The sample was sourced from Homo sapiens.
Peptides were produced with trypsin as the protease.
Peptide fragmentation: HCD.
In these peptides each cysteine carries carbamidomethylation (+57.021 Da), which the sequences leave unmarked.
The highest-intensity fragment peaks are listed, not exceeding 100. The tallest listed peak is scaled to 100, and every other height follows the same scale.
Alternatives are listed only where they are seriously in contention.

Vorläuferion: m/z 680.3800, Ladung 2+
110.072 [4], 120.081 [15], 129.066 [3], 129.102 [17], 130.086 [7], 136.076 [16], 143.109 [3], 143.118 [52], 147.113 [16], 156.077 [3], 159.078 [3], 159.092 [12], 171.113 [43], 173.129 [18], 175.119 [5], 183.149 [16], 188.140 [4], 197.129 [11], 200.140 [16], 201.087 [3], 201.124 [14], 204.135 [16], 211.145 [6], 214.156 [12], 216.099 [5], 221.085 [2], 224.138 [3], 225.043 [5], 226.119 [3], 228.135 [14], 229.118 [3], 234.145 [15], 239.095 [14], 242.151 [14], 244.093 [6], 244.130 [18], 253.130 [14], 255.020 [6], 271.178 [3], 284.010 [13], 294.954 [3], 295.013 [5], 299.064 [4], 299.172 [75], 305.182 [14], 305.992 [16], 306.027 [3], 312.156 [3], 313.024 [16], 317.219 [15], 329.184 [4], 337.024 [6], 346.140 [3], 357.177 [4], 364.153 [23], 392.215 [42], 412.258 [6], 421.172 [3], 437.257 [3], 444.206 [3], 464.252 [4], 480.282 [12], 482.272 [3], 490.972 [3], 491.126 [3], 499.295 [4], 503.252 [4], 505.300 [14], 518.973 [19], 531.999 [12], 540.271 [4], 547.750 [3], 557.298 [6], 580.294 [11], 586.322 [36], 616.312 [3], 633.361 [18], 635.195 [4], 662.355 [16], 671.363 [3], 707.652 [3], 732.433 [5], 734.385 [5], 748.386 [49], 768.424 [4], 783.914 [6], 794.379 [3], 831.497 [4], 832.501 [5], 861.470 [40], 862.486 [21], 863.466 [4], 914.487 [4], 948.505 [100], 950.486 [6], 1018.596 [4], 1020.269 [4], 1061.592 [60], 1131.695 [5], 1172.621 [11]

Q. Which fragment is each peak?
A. 147.113 y1 +K; 234.145 y2 +S; 305.182 y3 +A; 392.215 y4 +S; 505.300 y5 +I; 633.361 y6 +Q; 748.386 y7 +D; 861.470 y8 +L; 948.505 y9 +S; 1061.592 y10 +L; 171.113 b2 +GL; 299.172 b3 +Q; 412.258 b4 +L; 129.102 y1-H2O; 130.086 y1-NH3; 1172.621 y11-NH3; 586.322 y11-H2O^2+; 143.118 a2; 271.178 a3; 159.078 internal-SA; 173.129 internal-LS-CO; 201.124 internal-LS; 214.156 internal-LQ-CO; 216.099 internal-DQ-CO; 229.118 internal-LD; 242.151 internal-LQ; 244.093 internal-DQ; 329.184 internal-QLS; 357.177 internal-LDQ

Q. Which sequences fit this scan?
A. GLQLSLDQISASK
Reliability: very strong, 99%

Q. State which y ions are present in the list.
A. y1, y2, y3, y4, y5, y6, y7, y8, y9 and y10.

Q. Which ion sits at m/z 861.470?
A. Peak at m/z 861.470, assigned y8: the last 8 residues (LDQISASK), charge 1+.